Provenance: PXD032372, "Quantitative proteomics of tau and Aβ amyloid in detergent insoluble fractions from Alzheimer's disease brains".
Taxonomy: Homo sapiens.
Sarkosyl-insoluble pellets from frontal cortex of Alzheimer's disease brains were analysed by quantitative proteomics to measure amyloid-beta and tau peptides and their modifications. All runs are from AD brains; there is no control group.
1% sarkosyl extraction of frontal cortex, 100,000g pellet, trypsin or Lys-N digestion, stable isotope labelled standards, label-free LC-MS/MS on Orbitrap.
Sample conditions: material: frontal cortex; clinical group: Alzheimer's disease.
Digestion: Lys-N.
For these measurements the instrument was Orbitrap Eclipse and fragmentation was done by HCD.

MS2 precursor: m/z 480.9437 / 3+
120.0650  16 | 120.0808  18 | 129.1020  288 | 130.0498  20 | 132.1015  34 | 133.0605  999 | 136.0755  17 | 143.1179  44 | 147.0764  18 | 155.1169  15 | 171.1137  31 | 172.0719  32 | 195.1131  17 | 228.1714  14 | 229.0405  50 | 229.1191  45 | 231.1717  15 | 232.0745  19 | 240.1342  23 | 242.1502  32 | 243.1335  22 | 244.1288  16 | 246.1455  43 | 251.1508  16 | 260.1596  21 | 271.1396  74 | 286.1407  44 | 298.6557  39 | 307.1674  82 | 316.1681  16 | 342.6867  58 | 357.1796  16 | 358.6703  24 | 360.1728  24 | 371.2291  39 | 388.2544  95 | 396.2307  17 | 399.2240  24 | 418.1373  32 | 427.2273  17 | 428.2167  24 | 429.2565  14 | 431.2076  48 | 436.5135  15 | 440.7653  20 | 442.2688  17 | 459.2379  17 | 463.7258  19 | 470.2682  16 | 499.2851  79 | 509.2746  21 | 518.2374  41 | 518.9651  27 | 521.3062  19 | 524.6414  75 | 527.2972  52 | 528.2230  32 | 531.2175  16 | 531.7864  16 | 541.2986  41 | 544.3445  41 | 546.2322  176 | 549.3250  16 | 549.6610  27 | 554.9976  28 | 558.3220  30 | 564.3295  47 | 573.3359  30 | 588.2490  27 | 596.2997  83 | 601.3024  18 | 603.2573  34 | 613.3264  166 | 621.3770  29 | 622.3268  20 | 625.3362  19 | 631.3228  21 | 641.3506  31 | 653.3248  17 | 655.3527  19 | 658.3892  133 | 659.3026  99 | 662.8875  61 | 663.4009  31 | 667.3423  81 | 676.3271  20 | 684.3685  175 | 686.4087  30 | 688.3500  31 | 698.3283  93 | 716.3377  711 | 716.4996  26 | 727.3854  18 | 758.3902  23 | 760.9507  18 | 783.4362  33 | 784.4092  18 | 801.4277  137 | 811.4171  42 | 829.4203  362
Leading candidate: KEIQNAVNGVKQI - 99%
Chemical formula: C62H109N19O20 | Calculated monoisotopic mass: 1439.8096 Da | Error: -0.2 ppm | Intensity explained: 23% | Bond coverage: 9 of 12 | From protein: Clusterin (CLU, P10909) | Position in protein: 44-56 | Species: Homo sapiens | Order not fixed by the main ion series: K1-I3, G9-V10
Fragment annotation: [(132.10, "y1"), (260.16, "y2"), (388.25, "y3"), (544.34, "y5"), (658.39, "y6"), (371.23, "b3"), (499.29, "b4"), (613.33, "b5"), (307.17, "b5^2"), (684.37, "b6"), (342.69, "b6^2"), (783.44, "b7"), (655.35, "b12^2"), (242.15, "y2-H2O"), (243.13, "y2-NH3"), (641.35, "y6-NH3"), (240.13, "b2-H2O"), (596.30, "b5-NH3"), (298.66, "b5-NH3^2"), (667.34, "b6-NH3"), (271.14, "internal VNG"), (427.23, "internal IQNA")]
Apparently also in the isolation window: KC(+57.02)AADLGLN (2+), giving y1 133.06, y2 246.15, b4 431.21, b5 546.23, b7 716.34, b8 829.42